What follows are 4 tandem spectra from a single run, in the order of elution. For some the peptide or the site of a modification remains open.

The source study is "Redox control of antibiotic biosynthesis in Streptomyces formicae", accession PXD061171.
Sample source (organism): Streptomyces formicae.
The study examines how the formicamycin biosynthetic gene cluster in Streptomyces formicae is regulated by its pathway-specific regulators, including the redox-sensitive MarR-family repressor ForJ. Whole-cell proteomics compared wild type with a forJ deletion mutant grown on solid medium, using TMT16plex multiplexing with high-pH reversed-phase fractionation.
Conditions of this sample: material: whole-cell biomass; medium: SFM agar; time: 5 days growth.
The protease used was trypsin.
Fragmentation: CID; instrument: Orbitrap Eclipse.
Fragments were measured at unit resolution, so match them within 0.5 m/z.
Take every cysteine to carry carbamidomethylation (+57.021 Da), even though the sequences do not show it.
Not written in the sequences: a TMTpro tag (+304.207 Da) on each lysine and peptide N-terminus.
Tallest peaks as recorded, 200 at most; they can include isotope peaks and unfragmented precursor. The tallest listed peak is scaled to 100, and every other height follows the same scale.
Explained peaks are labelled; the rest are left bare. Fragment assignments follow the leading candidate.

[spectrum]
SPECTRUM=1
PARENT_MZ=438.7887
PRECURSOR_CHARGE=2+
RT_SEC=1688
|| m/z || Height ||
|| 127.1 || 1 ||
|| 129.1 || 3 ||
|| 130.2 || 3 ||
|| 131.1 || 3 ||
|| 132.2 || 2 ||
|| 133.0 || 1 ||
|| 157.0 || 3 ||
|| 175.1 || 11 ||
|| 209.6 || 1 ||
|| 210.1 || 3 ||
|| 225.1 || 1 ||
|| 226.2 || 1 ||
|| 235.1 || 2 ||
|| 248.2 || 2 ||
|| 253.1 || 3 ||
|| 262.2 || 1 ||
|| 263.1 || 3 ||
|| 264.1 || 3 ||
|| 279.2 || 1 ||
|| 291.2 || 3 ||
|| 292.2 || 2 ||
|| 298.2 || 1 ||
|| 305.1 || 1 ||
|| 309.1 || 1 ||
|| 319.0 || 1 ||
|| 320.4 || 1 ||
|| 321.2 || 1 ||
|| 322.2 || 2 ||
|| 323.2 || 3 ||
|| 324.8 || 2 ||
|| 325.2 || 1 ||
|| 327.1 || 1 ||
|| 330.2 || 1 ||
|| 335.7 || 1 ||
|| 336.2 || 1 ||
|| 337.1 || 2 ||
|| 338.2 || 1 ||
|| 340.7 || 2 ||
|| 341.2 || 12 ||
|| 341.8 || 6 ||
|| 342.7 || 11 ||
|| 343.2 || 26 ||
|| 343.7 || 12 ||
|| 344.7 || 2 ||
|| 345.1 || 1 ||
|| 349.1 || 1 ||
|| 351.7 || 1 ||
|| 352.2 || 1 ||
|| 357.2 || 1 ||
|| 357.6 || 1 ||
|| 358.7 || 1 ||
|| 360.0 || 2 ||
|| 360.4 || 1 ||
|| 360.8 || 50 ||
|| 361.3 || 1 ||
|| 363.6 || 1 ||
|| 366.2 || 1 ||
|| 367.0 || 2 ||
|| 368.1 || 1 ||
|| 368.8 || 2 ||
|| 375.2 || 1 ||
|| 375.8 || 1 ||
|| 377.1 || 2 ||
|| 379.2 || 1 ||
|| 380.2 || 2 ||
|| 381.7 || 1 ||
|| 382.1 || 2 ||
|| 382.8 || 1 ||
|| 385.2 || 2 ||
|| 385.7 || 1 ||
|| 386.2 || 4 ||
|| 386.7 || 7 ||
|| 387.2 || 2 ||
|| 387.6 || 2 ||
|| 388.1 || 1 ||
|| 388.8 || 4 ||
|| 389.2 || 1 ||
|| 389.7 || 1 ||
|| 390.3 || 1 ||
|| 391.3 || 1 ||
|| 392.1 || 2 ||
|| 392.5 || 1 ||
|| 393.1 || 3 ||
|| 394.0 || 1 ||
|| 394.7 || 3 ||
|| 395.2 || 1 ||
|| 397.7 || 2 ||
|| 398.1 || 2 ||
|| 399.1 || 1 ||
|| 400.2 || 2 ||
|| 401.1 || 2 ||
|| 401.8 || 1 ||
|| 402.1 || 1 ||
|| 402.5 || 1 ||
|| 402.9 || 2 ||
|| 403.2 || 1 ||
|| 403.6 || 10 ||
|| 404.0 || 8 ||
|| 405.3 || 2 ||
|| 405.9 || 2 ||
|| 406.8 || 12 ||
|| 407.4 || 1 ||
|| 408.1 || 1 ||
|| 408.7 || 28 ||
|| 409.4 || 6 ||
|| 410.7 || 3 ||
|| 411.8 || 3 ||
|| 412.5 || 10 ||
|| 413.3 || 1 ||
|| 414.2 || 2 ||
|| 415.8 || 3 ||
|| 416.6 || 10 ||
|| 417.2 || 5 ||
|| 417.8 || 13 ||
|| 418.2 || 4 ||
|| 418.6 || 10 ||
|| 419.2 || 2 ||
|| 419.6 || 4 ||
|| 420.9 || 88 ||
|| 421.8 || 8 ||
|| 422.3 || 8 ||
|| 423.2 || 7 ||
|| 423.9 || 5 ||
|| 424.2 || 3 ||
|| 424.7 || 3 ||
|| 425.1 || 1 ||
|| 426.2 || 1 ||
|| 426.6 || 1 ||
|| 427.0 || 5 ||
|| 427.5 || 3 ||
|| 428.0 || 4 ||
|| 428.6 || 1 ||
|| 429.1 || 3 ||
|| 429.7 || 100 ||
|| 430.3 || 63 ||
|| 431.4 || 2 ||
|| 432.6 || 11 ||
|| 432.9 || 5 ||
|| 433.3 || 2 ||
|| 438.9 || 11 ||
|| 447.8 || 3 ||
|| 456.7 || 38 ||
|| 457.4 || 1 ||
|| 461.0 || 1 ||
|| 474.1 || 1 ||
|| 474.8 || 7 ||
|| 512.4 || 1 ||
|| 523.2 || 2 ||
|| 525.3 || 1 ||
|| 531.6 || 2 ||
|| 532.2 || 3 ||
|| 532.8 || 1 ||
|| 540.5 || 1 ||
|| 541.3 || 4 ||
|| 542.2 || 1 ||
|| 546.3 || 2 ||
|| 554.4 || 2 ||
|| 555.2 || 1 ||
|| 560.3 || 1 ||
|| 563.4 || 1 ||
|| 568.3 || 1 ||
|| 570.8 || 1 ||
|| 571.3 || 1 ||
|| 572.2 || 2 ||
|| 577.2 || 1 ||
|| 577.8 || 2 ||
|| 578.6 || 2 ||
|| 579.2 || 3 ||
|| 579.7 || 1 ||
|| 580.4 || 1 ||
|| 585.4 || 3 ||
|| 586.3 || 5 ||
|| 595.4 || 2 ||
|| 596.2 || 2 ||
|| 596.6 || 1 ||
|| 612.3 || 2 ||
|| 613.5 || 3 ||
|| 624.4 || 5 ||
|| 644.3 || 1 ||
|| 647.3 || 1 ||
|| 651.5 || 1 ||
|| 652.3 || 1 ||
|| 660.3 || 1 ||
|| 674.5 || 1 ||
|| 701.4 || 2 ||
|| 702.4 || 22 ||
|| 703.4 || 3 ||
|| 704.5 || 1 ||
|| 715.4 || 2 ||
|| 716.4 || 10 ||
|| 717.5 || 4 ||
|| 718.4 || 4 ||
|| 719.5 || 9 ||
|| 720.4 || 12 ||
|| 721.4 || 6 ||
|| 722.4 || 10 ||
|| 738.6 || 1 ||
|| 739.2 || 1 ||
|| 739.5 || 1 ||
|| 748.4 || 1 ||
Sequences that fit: no peptide assigned

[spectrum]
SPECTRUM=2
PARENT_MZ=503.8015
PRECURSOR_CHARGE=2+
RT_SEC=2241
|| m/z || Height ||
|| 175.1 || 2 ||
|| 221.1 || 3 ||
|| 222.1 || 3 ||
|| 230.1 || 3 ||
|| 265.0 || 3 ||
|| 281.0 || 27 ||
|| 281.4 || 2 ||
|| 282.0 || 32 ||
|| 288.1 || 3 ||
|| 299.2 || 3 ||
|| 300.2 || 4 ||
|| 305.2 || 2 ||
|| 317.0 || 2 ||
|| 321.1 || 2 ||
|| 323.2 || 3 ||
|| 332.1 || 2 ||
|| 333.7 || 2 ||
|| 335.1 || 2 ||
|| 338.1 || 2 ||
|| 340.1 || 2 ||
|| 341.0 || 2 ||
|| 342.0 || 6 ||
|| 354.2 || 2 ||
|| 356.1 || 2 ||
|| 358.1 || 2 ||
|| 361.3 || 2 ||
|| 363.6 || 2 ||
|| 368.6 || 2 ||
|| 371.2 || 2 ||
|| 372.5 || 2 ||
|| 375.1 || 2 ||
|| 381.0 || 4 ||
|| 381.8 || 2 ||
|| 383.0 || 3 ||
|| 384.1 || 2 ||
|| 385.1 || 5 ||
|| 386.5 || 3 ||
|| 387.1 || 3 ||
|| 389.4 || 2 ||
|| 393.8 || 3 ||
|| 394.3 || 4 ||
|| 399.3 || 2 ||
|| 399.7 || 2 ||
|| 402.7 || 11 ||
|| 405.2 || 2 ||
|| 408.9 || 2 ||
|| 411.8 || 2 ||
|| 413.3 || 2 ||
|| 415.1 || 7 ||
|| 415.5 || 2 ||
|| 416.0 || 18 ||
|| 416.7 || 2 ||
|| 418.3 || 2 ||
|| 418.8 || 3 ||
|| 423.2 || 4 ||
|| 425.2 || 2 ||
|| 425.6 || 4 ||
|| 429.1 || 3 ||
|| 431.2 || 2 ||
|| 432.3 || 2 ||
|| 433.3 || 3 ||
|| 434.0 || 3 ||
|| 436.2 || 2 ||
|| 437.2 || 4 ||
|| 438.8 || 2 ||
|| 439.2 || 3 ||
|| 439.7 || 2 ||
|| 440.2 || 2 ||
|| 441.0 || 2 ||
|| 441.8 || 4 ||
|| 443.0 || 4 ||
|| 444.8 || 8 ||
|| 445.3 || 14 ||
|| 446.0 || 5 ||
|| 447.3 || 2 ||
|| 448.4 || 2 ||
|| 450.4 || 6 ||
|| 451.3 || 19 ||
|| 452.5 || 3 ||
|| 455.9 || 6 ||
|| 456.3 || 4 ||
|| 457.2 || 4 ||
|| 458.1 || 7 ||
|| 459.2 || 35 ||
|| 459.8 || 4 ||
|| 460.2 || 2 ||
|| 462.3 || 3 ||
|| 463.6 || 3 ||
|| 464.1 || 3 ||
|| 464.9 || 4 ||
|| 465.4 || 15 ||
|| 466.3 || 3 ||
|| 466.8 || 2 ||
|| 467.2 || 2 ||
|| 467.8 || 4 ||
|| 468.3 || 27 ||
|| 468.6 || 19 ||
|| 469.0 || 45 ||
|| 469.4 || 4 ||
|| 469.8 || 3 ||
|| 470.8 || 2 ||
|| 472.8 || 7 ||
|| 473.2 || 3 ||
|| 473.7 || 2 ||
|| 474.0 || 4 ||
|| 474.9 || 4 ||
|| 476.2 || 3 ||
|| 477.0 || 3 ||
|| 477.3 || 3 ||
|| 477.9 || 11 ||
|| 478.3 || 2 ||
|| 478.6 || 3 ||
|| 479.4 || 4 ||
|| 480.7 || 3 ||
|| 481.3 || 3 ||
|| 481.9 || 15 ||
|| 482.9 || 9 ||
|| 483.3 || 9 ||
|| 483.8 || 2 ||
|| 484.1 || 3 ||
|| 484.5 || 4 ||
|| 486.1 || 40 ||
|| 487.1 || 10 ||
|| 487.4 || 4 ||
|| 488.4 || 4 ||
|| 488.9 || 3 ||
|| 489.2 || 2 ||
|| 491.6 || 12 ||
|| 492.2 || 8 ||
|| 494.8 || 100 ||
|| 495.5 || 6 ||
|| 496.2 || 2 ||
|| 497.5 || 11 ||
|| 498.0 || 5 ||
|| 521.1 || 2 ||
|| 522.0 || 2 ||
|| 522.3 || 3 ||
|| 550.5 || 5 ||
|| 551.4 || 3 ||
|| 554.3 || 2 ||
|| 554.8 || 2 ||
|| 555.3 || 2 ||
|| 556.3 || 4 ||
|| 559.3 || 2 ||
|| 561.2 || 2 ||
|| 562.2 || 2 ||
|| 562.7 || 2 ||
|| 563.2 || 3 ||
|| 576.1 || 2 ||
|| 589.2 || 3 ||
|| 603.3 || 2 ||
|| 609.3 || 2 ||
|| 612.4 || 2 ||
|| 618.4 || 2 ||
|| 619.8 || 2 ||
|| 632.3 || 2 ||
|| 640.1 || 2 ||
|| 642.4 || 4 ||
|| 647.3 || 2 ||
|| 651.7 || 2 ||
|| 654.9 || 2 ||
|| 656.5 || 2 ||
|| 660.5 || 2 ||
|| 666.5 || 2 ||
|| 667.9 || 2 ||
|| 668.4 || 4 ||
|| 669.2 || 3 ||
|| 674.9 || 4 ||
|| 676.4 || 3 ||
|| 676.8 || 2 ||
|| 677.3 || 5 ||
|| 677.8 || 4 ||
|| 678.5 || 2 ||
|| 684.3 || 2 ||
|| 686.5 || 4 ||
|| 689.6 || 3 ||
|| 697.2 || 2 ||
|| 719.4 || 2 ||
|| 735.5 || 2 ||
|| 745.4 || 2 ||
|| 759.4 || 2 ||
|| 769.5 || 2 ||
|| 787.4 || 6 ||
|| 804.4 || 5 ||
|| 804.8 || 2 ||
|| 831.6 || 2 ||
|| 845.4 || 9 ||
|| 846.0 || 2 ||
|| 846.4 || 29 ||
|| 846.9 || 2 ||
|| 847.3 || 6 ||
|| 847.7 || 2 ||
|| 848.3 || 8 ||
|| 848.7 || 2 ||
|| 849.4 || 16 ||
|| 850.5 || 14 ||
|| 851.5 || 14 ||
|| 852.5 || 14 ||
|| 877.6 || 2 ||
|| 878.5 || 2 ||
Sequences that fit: no reliable match

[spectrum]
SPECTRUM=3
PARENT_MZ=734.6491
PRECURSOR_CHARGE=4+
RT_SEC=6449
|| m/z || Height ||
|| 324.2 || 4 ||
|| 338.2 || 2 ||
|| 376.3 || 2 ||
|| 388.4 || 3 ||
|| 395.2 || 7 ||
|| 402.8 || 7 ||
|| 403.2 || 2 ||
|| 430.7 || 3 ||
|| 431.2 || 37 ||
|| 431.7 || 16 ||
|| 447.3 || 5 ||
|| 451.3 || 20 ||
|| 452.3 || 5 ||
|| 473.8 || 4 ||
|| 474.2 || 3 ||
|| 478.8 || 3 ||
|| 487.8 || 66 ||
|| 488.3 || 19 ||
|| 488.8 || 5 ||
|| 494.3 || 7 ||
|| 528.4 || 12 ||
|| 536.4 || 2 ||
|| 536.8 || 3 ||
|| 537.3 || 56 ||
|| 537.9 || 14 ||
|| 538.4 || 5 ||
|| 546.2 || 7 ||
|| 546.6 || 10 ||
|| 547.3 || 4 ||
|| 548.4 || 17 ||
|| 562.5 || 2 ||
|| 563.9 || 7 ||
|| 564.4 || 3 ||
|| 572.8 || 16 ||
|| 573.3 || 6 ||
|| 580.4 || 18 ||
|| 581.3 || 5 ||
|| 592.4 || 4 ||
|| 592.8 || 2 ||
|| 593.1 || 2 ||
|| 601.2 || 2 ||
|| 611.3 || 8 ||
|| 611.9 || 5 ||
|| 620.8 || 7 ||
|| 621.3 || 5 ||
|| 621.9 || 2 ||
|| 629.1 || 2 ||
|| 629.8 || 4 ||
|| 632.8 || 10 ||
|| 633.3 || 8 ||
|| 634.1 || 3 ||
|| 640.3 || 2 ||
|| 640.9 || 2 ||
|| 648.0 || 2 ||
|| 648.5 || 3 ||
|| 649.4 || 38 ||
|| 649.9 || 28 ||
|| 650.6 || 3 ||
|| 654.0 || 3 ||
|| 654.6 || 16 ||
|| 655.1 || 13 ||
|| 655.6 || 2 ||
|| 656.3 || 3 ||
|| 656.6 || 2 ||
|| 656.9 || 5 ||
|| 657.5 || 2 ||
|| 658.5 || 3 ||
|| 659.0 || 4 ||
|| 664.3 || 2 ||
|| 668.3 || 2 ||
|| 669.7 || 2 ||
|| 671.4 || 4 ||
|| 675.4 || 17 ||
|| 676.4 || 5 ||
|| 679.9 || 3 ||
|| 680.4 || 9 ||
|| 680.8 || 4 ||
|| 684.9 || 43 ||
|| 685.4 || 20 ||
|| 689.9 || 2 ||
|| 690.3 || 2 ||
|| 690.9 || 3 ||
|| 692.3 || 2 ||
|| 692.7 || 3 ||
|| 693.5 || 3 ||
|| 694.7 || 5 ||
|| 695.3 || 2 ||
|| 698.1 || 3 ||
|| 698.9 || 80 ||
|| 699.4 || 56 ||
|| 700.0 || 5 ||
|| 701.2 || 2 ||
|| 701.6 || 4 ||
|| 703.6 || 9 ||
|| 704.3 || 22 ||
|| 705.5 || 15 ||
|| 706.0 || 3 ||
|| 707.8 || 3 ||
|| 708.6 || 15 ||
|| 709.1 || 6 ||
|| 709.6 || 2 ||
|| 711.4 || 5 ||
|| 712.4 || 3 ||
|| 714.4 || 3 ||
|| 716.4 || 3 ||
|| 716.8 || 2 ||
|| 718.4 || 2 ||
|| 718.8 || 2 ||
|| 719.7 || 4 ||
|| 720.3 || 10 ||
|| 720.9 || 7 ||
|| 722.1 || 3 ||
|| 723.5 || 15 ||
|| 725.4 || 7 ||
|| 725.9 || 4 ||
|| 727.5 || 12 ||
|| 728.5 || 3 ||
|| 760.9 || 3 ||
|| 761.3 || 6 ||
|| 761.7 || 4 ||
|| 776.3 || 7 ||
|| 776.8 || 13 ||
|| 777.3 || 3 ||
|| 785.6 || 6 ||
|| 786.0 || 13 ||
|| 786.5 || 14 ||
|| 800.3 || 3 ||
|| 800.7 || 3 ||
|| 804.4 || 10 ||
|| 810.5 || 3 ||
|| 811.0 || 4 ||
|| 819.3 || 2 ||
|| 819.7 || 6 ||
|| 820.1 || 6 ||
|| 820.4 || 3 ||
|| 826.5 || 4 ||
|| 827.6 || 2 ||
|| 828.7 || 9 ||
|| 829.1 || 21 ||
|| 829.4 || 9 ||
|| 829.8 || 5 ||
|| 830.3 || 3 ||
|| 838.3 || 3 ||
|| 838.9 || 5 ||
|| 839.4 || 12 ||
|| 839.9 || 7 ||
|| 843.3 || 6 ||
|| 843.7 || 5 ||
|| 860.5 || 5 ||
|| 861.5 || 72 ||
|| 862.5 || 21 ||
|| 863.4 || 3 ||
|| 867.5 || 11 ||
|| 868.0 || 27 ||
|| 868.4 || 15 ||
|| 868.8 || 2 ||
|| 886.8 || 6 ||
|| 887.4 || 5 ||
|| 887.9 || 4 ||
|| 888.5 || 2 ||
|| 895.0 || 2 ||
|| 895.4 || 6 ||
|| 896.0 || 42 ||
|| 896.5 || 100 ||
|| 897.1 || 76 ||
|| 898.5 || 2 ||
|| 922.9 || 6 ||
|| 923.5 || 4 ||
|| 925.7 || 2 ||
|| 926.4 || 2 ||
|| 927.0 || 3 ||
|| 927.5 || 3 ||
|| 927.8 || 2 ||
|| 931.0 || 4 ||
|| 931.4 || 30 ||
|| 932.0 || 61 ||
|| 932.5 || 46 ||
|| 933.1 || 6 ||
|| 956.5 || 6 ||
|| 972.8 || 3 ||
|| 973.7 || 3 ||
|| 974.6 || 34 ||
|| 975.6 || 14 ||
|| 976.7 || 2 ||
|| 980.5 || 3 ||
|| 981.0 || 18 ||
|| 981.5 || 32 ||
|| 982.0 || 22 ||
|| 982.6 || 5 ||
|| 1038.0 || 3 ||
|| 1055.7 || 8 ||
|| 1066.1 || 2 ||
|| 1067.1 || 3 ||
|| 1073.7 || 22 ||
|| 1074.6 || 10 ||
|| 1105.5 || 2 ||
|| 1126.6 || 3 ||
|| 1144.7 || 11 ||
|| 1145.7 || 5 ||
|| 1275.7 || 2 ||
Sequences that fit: unassigned

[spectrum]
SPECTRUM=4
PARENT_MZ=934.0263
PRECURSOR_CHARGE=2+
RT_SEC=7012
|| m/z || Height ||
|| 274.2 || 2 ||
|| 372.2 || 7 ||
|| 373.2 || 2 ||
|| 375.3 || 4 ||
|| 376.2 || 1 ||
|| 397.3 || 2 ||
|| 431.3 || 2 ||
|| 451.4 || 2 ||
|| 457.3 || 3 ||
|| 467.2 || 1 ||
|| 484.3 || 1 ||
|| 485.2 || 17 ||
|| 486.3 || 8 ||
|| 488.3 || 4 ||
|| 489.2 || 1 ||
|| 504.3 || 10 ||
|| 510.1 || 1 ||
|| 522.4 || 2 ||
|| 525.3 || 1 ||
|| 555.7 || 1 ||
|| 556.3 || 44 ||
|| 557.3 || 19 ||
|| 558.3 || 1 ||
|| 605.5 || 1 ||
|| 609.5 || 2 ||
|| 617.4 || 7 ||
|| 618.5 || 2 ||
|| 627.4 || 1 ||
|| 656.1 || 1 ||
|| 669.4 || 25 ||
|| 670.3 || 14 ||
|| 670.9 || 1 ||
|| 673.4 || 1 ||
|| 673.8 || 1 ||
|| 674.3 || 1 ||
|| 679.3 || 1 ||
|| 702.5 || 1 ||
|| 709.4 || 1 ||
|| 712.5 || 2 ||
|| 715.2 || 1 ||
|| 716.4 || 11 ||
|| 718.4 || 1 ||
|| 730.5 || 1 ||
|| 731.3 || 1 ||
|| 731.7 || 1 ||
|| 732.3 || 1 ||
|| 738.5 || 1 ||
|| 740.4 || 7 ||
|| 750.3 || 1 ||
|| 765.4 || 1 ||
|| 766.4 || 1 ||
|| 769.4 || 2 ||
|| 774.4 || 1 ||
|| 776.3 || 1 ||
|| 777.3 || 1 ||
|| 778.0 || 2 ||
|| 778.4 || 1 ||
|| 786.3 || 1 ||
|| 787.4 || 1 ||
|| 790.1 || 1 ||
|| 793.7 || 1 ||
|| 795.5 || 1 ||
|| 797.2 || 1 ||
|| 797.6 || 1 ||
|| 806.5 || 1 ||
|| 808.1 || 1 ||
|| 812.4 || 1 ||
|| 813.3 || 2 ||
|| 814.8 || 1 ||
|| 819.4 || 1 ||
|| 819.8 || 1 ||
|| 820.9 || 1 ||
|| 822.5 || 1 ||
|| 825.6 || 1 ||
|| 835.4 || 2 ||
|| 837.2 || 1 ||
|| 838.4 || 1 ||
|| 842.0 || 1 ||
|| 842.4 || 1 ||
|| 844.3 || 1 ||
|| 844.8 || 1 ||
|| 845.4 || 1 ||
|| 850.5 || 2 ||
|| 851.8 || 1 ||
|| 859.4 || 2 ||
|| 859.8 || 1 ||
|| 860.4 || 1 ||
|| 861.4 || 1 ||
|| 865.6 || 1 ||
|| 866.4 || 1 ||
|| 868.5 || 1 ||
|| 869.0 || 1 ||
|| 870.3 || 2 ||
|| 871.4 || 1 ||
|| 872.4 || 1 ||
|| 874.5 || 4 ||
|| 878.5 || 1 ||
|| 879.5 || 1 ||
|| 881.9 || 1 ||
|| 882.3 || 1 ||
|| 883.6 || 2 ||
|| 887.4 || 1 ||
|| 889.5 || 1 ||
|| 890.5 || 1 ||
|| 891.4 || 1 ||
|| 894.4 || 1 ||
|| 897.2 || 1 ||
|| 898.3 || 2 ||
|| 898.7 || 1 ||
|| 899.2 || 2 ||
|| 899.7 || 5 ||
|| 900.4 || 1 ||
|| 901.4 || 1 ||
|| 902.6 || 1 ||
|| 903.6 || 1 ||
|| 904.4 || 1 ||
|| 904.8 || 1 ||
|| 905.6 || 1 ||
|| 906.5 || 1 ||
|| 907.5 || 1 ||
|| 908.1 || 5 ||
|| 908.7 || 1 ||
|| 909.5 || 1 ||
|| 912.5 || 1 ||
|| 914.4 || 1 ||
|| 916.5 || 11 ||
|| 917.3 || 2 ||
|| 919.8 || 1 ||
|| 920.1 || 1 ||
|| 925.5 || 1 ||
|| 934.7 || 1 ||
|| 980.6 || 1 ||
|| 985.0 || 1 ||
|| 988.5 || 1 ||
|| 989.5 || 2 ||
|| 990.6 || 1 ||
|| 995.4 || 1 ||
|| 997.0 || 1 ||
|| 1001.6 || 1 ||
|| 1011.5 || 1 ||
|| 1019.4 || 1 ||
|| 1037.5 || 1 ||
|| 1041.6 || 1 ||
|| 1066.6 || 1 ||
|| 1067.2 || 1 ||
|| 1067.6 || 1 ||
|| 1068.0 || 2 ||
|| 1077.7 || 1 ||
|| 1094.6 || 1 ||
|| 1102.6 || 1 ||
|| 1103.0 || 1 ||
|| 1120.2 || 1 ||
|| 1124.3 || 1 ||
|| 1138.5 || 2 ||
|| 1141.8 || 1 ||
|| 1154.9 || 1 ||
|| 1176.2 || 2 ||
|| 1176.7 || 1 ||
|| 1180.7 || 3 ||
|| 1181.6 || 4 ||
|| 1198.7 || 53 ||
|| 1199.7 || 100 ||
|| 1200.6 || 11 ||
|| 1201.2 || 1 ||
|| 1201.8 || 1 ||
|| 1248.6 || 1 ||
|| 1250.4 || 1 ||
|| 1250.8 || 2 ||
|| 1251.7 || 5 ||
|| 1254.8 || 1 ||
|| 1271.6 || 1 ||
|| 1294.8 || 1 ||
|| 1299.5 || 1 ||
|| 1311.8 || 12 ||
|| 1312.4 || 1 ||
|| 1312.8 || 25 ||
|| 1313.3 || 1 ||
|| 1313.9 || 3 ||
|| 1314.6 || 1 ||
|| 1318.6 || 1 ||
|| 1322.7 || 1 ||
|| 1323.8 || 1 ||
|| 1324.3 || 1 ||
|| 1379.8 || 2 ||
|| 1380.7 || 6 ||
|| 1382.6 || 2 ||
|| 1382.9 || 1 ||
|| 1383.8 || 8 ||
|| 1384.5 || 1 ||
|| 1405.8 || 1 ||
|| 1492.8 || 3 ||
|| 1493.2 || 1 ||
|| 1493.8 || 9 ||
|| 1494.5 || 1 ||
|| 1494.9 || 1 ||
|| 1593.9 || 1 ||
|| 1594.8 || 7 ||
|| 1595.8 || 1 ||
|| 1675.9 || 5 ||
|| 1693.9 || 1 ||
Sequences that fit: no peptide assigned